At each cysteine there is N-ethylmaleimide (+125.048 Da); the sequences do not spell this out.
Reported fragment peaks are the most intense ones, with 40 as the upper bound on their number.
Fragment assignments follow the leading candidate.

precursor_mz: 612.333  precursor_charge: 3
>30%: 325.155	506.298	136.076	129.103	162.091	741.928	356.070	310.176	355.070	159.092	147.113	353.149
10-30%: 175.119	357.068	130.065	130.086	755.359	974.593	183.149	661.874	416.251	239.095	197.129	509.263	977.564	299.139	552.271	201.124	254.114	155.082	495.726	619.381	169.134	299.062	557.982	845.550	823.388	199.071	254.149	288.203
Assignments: 147.113 y1 +K | 310.176 y2 +Y | 506.298 y4 +PV | 619.381 y5 +I | 845.550 y7 +IL | 974.593 y8 +E | 741.928 y12++ | 353.149 b2 +[Delta:H(2)C(2)]-YY | 495.726 b7++ | 552.271 b8++ +I | 129.103 y1-H2O | 130.086 y1-NH3 | 162.091 a1 | 325.155 a2 | 169.134 internal-PV-CO | 197.129 internal-PV | 509.263 internal-WGHK | 136.076 imm(Y) | 159.092 imm(W)
Leading candidate: [Delta:H(2)C(2)]-YYWGHKEILIPVYK
Reliability: probable, 85%
Calculated monoisotopic mass: 1833.9818 Da
Backbone bonds with an ion: 8 of 13
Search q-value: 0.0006
Precursor neutral mass: 1833.977 Da
Residues whose order the peaks leave open: Y1-Y2, W3-K6, P11-V12

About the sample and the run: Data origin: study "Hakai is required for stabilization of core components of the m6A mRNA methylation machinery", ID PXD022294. This one is from Drosophila melanogaster. The sample: strain: S2R+; material: cells; genotype: control knockdown (lacZ dsRNA). Enzyme used for proteolysis: trypsin. The mass spectrometer used was Q Exactive Plus, with HCD as the fragmentation method.